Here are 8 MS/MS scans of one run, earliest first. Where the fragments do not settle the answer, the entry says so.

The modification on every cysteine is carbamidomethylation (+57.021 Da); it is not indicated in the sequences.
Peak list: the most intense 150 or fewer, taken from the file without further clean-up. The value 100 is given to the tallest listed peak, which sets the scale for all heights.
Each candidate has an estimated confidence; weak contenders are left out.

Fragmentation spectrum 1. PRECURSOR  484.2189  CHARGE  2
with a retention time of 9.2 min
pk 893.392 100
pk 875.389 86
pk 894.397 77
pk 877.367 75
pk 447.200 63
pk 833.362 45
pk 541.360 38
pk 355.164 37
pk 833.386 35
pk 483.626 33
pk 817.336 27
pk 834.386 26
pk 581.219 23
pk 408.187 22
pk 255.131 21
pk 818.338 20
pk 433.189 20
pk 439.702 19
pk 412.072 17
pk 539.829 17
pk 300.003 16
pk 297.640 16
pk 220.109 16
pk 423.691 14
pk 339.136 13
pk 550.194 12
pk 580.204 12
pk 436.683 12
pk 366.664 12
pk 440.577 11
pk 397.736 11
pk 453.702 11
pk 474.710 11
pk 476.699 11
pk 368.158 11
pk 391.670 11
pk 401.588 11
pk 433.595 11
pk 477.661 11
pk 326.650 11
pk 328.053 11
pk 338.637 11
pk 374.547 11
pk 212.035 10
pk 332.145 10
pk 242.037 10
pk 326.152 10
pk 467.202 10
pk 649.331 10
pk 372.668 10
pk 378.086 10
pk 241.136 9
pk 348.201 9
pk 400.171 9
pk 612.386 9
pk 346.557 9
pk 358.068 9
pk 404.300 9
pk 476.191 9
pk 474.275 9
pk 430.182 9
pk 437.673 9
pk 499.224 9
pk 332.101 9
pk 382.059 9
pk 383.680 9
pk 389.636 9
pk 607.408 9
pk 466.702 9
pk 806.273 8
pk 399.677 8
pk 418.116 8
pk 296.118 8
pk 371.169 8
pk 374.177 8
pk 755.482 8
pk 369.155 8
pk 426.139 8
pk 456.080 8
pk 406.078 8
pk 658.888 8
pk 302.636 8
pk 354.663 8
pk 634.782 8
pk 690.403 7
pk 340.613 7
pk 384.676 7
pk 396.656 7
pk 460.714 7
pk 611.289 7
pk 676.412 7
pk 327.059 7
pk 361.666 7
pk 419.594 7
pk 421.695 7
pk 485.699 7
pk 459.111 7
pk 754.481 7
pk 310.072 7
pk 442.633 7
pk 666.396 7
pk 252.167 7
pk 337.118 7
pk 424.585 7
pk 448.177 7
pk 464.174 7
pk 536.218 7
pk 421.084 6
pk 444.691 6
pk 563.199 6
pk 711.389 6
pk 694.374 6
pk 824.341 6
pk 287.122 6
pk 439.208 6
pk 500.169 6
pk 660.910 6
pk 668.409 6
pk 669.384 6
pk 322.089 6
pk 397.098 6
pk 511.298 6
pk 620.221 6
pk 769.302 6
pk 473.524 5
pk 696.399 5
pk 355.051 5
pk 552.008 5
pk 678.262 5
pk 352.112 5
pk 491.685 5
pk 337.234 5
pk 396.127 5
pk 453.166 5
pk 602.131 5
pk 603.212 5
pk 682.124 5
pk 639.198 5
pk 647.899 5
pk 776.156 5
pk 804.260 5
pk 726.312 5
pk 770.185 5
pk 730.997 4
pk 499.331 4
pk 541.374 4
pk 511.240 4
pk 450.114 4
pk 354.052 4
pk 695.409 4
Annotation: no assignments
Possible sequences: none found
Precursor neutral mass: 966.423 Da

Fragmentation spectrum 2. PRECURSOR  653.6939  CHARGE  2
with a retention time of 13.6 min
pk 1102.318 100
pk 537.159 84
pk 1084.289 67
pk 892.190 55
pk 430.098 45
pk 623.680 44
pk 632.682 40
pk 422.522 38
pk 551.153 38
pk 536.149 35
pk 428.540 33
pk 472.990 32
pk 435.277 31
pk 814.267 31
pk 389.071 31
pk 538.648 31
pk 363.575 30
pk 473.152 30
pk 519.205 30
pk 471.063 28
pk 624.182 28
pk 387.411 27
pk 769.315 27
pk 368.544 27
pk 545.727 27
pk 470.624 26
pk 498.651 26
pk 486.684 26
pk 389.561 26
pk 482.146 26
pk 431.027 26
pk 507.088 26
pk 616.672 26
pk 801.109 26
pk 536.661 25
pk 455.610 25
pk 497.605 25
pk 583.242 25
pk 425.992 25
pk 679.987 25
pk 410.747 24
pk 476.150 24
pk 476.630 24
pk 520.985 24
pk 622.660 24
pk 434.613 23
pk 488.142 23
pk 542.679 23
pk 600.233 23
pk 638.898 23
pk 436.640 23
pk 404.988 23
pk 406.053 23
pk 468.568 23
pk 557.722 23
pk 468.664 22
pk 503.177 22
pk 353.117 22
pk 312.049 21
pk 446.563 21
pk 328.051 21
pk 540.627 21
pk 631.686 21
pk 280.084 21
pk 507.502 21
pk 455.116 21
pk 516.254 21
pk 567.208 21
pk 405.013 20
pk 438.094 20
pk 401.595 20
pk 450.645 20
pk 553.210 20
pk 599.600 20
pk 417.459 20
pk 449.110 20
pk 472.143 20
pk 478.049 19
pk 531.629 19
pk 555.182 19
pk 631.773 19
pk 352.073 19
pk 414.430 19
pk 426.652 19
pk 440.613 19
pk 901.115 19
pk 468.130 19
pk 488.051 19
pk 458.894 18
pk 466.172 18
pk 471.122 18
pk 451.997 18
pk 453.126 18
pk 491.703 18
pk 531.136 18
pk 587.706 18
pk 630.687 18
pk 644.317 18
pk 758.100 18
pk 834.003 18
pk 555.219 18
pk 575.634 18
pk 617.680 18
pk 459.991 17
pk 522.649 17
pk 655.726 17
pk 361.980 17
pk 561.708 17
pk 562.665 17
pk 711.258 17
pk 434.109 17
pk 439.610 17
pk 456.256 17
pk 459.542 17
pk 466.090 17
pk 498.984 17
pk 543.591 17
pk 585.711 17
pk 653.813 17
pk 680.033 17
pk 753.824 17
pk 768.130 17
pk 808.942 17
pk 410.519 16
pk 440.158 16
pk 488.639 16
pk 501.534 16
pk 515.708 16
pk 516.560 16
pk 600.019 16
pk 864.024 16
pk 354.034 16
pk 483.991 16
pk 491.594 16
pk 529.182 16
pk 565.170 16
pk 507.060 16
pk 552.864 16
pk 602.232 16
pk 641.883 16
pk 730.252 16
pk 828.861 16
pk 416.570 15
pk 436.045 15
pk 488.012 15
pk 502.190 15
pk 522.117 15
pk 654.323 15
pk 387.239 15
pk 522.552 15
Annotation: no assignments
Possible sequences: unassigned
Precursor neutral mass: 1305.373 Da

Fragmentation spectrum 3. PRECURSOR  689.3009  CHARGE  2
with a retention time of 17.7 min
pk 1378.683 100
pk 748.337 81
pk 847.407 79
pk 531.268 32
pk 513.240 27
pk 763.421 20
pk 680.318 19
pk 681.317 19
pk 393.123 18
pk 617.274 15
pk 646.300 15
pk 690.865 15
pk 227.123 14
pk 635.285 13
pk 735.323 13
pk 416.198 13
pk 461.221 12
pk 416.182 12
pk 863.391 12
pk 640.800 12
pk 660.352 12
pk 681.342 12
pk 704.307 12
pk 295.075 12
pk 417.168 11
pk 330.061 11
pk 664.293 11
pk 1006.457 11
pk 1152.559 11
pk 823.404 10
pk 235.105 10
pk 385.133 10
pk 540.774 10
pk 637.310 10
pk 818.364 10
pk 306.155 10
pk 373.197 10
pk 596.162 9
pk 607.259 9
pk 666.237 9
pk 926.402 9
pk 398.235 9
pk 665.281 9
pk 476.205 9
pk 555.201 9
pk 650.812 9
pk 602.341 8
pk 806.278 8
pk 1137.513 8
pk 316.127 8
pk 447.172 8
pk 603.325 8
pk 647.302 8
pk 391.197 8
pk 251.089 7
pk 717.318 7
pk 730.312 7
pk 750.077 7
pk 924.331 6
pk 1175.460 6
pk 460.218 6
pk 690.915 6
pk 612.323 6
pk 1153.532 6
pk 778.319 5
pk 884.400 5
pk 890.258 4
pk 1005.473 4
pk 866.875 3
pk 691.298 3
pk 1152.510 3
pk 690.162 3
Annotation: no assignments
Possible sequences: no confident match
Precursor neutral mass: 1376.587 Da

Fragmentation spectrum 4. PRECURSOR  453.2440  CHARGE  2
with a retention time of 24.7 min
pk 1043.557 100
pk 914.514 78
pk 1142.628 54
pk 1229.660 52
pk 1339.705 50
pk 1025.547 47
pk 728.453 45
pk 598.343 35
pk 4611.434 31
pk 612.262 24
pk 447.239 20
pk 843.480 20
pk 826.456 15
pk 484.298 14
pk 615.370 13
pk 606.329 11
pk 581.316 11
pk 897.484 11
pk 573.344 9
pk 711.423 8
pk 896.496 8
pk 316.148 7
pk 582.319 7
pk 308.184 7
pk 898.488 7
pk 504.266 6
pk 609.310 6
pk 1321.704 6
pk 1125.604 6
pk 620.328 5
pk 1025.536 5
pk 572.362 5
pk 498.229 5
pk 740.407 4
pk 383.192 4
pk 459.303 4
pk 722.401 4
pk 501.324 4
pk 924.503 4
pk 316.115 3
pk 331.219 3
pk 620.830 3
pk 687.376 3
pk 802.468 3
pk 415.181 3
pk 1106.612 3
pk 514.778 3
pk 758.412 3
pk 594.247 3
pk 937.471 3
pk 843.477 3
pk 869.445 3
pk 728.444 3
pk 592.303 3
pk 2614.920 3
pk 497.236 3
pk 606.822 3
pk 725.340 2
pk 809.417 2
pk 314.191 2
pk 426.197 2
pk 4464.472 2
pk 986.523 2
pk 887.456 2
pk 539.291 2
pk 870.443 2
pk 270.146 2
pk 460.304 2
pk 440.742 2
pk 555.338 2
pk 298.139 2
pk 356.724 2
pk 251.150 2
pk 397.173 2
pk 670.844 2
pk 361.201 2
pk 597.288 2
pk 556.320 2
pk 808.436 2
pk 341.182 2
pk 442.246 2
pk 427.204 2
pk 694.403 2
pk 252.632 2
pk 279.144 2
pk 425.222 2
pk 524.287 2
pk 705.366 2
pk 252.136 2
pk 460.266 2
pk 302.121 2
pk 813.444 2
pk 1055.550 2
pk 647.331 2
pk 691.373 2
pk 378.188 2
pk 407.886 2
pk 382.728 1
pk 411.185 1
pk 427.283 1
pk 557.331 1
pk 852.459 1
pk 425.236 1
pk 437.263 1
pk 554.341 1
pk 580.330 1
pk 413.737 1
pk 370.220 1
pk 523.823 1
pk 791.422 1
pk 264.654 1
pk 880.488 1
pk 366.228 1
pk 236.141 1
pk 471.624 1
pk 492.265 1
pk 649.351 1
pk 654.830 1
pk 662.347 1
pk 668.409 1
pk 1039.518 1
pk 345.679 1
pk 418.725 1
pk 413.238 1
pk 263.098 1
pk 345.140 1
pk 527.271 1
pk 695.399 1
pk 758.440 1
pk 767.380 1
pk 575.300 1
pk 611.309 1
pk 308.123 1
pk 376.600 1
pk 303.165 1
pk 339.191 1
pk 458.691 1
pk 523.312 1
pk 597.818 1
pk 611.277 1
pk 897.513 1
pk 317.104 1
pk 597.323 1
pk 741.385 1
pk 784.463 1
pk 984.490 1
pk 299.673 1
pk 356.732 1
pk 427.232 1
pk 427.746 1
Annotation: no assignments
Possible sequences: no confident match
Precursor neutral mass: 904.473 Da
Seems to contain ions of: QSVEADINGLRR, charge 3, m/z 453.24; its peaks: y2 331.22, y4 501.32, y5 615.37, y6 728.45, y7 843.48, y8 914.51, y9 1043.56, y10 1142.63, y11 1229.66

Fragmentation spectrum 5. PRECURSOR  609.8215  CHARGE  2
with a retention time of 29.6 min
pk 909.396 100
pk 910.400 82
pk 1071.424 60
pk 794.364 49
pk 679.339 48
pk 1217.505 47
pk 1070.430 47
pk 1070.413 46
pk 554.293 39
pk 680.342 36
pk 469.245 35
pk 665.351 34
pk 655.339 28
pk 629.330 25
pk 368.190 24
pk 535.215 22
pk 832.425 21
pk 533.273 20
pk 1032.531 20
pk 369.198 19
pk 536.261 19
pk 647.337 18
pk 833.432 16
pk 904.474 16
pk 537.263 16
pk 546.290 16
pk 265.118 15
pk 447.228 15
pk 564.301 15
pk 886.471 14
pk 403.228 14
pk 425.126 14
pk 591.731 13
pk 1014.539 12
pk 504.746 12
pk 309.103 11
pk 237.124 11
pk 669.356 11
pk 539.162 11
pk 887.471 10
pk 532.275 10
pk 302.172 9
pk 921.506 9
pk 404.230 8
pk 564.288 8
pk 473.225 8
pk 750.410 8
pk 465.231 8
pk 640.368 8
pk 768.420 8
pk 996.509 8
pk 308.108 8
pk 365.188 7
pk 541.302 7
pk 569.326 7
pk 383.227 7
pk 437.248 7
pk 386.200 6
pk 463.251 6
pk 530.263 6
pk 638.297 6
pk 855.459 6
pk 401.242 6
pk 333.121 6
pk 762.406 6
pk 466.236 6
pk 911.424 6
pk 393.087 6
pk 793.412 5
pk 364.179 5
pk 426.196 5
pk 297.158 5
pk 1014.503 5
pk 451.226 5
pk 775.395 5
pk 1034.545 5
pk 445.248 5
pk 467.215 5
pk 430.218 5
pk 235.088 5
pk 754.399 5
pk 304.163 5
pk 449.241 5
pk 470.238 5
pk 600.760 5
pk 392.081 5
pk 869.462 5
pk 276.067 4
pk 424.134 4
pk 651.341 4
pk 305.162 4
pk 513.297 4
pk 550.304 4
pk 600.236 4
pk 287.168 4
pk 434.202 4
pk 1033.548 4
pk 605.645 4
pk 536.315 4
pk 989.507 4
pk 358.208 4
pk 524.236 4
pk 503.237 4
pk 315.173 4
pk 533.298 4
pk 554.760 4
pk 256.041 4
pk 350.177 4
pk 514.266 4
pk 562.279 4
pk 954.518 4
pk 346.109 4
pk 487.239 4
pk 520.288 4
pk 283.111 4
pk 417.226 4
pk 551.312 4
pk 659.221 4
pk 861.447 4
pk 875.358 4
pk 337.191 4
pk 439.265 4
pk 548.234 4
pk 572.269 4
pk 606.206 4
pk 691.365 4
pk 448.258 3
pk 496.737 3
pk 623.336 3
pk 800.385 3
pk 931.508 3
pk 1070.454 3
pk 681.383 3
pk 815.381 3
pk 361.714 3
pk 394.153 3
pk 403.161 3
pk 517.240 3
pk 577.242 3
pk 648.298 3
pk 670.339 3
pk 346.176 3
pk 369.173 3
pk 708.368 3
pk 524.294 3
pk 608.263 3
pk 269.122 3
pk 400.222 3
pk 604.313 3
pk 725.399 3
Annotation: no assignments
Possible sequences: none found
Precursor neutral mass: 1217.628 Da
Seems to contain ions of: FCDDFEVER, charge 2, m/z 608.75; its peaks: y2 304.16, b2 308.11, y3 403.23, y4 532.28, y5 679.34, y6 794.36, y7 909.40

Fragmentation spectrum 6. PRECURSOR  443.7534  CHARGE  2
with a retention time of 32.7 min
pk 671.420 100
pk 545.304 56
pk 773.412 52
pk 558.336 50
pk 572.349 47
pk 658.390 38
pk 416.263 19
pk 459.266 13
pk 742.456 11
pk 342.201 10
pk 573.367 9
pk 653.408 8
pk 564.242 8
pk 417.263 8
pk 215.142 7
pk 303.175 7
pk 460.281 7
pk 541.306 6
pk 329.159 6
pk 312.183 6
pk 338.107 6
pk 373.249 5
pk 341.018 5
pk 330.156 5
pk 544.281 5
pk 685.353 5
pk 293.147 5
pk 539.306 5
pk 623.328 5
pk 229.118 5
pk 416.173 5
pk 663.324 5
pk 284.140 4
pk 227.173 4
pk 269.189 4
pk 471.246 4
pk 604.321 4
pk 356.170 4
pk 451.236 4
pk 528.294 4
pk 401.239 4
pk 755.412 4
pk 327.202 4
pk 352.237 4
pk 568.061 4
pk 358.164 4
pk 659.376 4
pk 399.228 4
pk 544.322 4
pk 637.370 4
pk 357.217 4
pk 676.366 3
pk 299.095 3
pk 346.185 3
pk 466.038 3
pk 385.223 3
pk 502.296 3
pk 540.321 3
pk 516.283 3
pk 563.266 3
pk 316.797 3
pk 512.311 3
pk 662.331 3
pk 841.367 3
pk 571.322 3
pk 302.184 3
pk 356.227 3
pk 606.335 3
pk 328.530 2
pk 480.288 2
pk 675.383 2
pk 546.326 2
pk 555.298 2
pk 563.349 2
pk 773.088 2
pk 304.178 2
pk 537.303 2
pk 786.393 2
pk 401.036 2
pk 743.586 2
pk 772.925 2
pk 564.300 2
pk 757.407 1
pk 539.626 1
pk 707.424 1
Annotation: no assignments
Possible sequences: not identified
Precursor neutral mass: 885.492 Da

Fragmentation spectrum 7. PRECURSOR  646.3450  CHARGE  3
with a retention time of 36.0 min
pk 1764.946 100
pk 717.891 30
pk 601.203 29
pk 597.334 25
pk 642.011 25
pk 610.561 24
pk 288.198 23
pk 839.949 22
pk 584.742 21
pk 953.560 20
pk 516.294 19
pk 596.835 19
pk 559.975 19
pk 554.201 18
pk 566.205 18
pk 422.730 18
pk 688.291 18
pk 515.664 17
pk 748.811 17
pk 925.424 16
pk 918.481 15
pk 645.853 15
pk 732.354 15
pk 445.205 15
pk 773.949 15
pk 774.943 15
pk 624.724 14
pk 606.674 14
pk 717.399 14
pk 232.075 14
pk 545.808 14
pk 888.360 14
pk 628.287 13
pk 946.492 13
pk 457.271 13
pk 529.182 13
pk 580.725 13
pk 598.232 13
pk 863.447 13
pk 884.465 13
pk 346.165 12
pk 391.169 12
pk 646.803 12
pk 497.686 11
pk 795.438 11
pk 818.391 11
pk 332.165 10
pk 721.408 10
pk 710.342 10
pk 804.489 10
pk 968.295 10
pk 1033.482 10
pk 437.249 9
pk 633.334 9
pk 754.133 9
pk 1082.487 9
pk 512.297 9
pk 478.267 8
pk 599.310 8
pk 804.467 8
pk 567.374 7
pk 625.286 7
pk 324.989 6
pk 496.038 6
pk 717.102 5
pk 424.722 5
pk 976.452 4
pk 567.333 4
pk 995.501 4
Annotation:
288.20: y2
512.30: y4
953.56: y8
545.81: y9^2
717.40: y12^2
773.95: y13^2
559.98: y14^3
1764.95: y15
918.48: y16^2
391.17: b4
721.41: y6-H2O
332.17: internal-SMI
437.25: internal-VSHL
457.27: internal-ILET
Possible sequences:
1. TASMILETHLTQVSHLR	likely, 75%
Precursor neutral mass: 1936.013 Da

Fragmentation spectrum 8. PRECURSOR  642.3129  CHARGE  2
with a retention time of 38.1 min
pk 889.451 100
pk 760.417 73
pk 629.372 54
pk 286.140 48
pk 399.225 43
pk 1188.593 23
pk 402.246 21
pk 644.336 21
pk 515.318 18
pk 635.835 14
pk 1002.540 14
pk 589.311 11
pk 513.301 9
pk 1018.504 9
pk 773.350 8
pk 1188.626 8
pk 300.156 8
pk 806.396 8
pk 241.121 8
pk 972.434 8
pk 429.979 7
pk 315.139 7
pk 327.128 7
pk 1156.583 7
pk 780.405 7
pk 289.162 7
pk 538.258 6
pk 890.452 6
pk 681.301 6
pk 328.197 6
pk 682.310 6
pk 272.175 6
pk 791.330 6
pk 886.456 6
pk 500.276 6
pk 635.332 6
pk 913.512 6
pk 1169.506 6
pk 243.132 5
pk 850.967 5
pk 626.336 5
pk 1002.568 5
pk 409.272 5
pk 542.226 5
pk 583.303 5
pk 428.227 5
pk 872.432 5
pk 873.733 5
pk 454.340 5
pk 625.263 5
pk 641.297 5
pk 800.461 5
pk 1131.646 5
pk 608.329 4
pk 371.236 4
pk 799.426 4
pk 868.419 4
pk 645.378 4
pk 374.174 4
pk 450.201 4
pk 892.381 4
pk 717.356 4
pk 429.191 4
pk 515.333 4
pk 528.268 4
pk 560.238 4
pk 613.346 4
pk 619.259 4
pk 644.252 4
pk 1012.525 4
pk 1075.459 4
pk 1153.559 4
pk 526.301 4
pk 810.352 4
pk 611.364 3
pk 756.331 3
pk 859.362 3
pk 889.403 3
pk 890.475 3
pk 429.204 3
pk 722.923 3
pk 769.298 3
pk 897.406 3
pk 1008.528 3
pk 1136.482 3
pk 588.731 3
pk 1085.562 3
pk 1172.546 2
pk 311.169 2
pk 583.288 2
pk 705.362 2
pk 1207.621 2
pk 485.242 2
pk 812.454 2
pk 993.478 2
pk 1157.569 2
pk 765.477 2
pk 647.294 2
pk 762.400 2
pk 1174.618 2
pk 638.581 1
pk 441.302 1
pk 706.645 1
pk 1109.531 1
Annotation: no assignments
Possible sequences: no peptide assigned
Precursor neutral mass: 1282.611 Da

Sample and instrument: In terms of species, the sample is from Caulobacter vibrioides NA1000. Conditions of this sample: strain: NA1000; medium: PYE. enzyme=trypsin. Acquisition instrument: timsTOF Pro.